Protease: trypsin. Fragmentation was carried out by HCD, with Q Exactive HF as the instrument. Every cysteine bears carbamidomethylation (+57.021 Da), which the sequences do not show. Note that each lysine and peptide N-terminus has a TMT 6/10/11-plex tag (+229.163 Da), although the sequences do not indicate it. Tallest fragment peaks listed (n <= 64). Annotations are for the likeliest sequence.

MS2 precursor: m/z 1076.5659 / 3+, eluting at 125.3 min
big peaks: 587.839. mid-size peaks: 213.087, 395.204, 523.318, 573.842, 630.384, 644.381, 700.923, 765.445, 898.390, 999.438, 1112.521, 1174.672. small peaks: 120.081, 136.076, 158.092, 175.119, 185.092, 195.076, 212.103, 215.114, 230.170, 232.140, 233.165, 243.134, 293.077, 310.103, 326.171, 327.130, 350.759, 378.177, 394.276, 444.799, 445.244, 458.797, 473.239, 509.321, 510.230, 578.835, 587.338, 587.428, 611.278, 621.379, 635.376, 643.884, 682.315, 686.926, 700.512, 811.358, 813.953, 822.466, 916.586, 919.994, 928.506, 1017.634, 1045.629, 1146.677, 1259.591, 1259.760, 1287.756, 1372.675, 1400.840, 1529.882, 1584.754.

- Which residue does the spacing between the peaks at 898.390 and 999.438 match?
  The peaks are 101.048 apart, matching threonine (T) with residue mass 101.048.

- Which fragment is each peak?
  {"imm F": 120.081, "imm Y": 136.076, "y1-17": 158.092, "y1": 175.119, "int. PD-28": 185.092, "int. NP": 212.103, "int. PD": 213.087, "y2-17": 215.114, "intact tag": 230.170, "y2": 232.140, "int. EI": 243.134, "int. PDL": 326.171, "int. NPD": 327.130, "b2^2": 350.759, "y3-17": 378.177, "b3^2": 394.276, "y3": 395.204, "b4^2": 458.797, "int. PDLF": 473.239, "y4": 510.230, "b5^2": 523.318, "b6-18^2": 578.835, "b1": 587.428, "b6^2": 587.839, "y5": 611.278, "b7-18^2": 635.376, "b7^2": 644.381, "y6": 682.315, "b2": 700.512, "b8^2": 700.923, "b9^2": 765.445, "y7": 811.358, "b10-17^2": 813.953, "b10^2": 822.466, "y8": 898.390, "b4": 916.586, "b12-17^2": 919.994, "b12^2": 928.506, "y9": 999.438, "a5": 1017.634, "b5": 1045.629, "y10": 1112.521, "a6": 1146.677, "b6": 1174.672, "y11": 1259.591, "a7": 1259.760, "b7": 1287.756, "y12": 1372.675, "b8": 1400.840, "b9": 1529.882, "y14": 1584.754}

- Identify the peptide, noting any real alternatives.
  KLSEEEILENPDLFLTSEATDYGR
Confidence: 99%

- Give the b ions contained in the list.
  b1, b2, b3, b4, b5, b6, b7, b8, b9, b10 and b12.

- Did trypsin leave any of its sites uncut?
  missed=1; after K1.

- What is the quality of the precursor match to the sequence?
  Using the theoretical m/z of 1076.5623, one obtains an error of +3.3 ppm.